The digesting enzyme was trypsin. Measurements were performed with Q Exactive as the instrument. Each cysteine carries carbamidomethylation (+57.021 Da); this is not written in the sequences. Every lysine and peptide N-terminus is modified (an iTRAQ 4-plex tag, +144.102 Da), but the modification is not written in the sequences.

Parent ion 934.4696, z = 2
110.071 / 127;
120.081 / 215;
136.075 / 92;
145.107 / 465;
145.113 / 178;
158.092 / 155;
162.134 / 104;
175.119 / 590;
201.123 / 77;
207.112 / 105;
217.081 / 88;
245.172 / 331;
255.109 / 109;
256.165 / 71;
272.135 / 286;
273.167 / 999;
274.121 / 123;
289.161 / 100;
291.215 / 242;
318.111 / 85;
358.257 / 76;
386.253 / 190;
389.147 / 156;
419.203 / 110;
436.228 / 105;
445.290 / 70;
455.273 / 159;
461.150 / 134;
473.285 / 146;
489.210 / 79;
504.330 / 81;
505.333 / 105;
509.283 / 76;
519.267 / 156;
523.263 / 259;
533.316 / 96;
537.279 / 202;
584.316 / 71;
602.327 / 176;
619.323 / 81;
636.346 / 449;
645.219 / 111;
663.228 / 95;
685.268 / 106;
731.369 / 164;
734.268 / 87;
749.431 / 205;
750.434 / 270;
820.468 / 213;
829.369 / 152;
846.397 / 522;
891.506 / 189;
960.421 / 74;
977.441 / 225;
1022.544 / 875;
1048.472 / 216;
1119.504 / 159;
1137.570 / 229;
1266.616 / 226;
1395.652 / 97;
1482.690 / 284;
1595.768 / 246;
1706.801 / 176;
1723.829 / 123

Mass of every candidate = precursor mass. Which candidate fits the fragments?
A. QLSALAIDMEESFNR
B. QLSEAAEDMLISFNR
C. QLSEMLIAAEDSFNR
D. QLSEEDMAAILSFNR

The answer is D. Matched b and y ions per candidate: 10 for A, 15 for B, 12 for C and 23 for D.

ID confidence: firm
Annotated peaks:
120.081: imm(F)
158.092: y1-NH3
175.119: y1
201.123: int LS
217.081: int SE
245.172: a1
256.165: int AAI
272.135: y2-NH3
273.167: b1
274.121: int MAA
289.161: y2
318.111: int DMA
358.257: a2
386.253: b2
389.147: int DMAA
419.203: y3-NH3
436.228: y3
445.290: a3
455.273: b3-H2O
461.150: int SEED
473.285: b3
523.263: y4
584.316: b4-H2O
602.327: b4
619.323: y5-NH3
636.346: y5
731.369: b5
749.431: y6
820.468: y7
829.369: b6-NH3
846.397: b6
891.506: y8
977.441: b7
1022.544: y9
1048.472: b8
1119.504: b9
1137.570: y10
1266.616: y11
1395.652: y12
1482.690: y13
1595.768: y14